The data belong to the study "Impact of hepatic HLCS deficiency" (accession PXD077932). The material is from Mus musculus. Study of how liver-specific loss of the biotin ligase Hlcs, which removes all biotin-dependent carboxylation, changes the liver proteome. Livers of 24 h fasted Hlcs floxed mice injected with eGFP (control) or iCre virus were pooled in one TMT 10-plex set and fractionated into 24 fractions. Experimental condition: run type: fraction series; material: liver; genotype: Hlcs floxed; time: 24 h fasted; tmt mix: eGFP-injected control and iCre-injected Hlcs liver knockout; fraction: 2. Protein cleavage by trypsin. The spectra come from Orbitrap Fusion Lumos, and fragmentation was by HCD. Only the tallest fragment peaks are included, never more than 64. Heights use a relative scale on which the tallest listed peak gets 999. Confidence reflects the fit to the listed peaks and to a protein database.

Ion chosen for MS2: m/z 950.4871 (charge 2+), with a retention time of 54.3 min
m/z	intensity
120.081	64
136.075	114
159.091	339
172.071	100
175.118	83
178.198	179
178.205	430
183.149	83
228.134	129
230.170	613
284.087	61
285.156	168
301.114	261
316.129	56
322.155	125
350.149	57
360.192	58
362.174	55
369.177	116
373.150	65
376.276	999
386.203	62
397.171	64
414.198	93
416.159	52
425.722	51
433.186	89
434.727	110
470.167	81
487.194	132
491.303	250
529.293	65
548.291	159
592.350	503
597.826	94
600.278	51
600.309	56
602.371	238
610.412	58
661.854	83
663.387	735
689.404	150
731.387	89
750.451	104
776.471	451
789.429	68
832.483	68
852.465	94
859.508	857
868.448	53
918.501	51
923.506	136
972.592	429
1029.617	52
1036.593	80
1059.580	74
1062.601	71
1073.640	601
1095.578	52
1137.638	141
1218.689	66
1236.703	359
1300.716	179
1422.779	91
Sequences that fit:
1. INGEWYTIM(ox)LATDK(tmt)	0.99
Modifications: oxidation on M9 and a TMT 6/10/11-plex tag on K14
Chemical formula: C83[13C]4H135N18[15N]O26S
Calculated mass: 1898.9651 Da
Mass error: -2.9 ppm
Intensity explained: 68%
Backbone bonds with an ion: 12 of 13
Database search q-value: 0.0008
Organism: Mus musculus
Interpreted peaks:
120.081	64	?
136.075	114	immonium Y
159.091	339	immonium W
172.071	100	?
175.118	83	?
178.198	179	?
178.205	430	?
183.149	83	?
228.134	129	b2
230.170	613	intact tag
284.087	61	?
285.156	168	b3
301.114	261	int. NGE
316.129	56	?
322.155	125	?
350.149	57	?
360.192	58	?
362.174	55	int. TIM(ox)
369.177	116	?
373.150	65	int. GEW
376.276	999	y1
386.203	62	a4
397.171	64	b4-NH3
414.198	93	b4
416.159	52	?
425.722	51	?
433.186	89	?
434.727	110	?
470.167	81	?
487.194	132	int. NGEW
491.303	250	y2
529.293	65	?
548.291	159	?
592.350	503	y3
597.826	94	?
600.278	51	b5
600.309	56	?
602.371	238	?
610.412	58	?
661.854	83	?
663.387	735	y4
689.404	150	?
731.387	89	?
750.451	104	?
776.471	451	y5
789.429	68	?
832.483	68	?
852.465	94	?
859.508	857	y6-CH4SO
868.448	53	?
918.501	51	?
923.506	136	y6
972.592	429	y7-CH4SO
1029.617	52	?
1036.593	80	y7
1059.580	74	?
1062.601	71	?
1073.640	601	y8-CH4SO
1095.578	52	?
1137.638	141	y8
1218.689	66	?
1236.703	359	y9-CH4SO
1300.716	179	?
1422.779	91	y10-CH4SO